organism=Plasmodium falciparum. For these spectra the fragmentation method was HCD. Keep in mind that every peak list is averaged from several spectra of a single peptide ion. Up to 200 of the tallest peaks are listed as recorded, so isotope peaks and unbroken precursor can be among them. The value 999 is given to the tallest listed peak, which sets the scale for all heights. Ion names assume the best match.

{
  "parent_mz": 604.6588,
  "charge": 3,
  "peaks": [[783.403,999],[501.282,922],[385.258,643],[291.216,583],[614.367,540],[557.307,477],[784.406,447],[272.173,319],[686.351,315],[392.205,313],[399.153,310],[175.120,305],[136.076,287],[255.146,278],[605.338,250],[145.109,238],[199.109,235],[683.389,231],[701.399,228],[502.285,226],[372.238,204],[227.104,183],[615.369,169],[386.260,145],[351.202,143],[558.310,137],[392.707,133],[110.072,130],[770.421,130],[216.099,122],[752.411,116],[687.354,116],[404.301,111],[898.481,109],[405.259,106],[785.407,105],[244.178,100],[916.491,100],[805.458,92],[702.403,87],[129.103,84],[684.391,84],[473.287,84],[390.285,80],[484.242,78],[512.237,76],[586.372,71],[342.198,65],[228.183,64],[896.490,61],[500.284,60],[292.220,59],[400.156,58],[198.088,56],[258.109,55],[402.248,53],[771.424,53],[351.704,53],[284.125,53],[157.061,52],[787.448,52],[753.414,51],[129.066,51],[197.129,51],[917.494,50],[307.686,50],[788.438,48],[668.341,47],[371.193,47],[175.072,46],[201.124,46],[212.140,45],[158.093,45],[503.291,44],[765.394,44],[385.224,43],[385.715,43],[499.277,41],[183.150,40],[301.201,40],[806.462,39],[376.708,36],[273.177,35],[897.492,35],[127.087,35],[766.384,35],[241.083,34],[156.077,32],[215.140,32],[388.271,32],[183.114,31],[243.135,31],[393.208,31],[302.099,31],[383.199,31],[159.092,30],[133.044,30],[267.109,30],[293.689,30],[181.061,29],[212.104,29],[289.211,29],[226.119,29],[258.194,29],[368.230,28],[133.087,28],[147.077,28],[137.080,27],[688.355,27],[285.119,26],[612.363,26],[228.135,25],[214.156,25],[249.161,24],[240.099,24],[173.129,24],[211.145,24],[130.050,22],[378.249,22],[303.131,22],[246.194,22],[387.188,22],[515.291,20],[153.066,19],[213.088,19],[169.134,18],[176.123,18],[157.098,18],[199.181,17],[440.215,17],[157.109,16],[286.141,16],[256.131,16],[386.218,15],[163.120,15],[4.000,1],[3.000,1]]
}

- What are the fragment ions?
  175.120 = y1, 272.173 = y2, 385.258 = y3, 500.284 = y4, 557.307 = y5, 686.351 = y6, 783.403 = y7, 392.205 = y7++, 896.490 = y8, 244.178 = b1, 372.238 = b2, 501.282 = b3, 614.367 = b4, 701.399 = b5, 788.438 = b6, 916.491 = b7, 157.109 = y1-H2O, 158.093 = y1-NH3, 255.146 = y2-NH3, 368.230 = y3-NH3, 668.341 = y6-H2O, 765.394 = y7-H2O, 766.384 = y7-NH3, 383.199 = y7-H2O++, 683.389 = b5-H2O, 770.421 = b6-H2O, 898.481 = b7-H2O, 473.287 = a3, 586.372 = a4, 147.077 = internal SS-CO, 157.061 = internal SS-H2O, 173.129 = internal LS-CO, 175.072 = internal SS, 183.114 = internal LS-H2O, 183.150 = internal LP-CO, 198.088 = internal SQ-H2O, 199.109 = internal PE-CO, 201.124 = internal LS, 211.145 = internal LP, 215.140 = internal EL-CO, 216.099 = internal SQ, 227.104 = internal PE, 240.099 = internal QE-H2O, 243.135 = internal EL, 258.109 = internal QE, 284.125 = internal PEG, 285.119 = internal SSQ-H2O, 286.141 = internal GDI, 302.099 = internal EGD, 303.131 = internal SSQ, 371.193 = internal QEL, 399.153 = internal PEGD, 512.237 = internal PEGDI, 145.109 = tag ion, 176.123 = y1 M+1, 273.177 = y2 M+1, 386.260 = y3 M+1, 392.707 = y7++ M+1, 393.208 = y7++ M+2, 400.156 = internal PEGD M+1, 502.285 = b3 M+1, 503.291 = b3 M+2, 558.310 = y5 M+1, 615.369 = b4 M+1, 684.391 = b5-H2O M+1, 687.354 = y6 M+1, 688.355 = y6 M+2, 702.403 = b5 M+1, 771.424 = b6-H2O M+1, 784.406 = y7 M+1, 785.407 = y7 M+2, 897.492 = y8 M+1, 917.494 = b7 M+1

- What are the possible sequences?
  [iTRAQ4plex]-VQELSSQLPEGDIPR
How sure: near certain, 99%